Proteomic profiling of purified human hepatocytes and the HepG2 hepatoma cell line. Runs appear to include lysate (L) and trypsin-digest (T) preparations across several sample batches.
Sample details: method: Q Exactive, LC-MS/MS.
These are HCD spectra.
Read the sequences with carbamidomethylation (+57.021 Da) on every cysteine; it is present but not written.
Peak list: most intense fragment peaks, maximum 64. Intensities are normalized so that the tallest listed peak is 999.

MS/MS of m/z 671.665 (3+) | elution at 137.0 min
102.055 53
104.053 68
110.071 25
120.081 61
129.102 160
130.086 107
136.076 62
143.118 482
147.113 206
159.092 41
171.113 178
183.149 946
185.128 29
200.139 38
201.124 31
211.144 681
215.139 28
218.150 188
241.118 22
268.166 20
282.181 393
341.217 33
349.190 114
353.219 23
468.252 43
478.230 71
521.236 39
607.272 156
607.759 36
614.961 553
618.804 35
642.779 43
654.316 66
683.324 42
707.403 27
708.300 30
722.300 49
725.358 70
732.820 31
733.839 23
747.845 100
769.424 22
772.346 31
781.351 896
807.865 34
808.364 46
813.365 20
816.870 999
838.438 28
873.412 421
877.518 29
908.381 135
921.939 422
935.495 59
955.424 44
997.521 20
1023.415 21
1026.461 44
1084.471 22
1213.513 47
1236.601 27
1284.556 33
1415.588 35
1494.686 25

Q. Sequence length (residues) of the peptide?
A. Residue count: 18.

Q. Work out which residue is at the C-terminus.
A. K, lysine.

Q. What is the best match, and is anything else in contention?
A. AVPLAPGRDLDWDEEMAK, almost certain

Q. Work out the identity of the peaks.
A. 816.870 -> y14++, 183.149 -> int(PL-CO), 781.351 -> y13++, 211.144 -> int(PL), 614.961 -> y16+++, 143.118 -> a2, 921.939 -> y16++, 873.412 -> y15++, 282.181 -> int(PLA), 147.113 -> y1, 218.150 -> y2, 171.113 -> b2, 129.102 -> y1-H2O, 607.272 -> y5, 908.381 -> y7, 349.190 -> y3, 130.086 -> y1-NH3, 478.230 -> y4, 104.053 -> imm(M), 654.316 -> int(PGRDLD), 102.055 -> imm(E), 722.300 -> y6, 808.364 -> y14-NH3++, 159.092 -> imm(W), 200.139 -> y2-H2O, 807.865 -> y14-H2O++, 772.346 -> y13-H2O++, 201.124 -> y2-NH3, 732.820 -> y12++, 185.128 -> int(LA), 1023.415 -> y8, 268.166 -> b3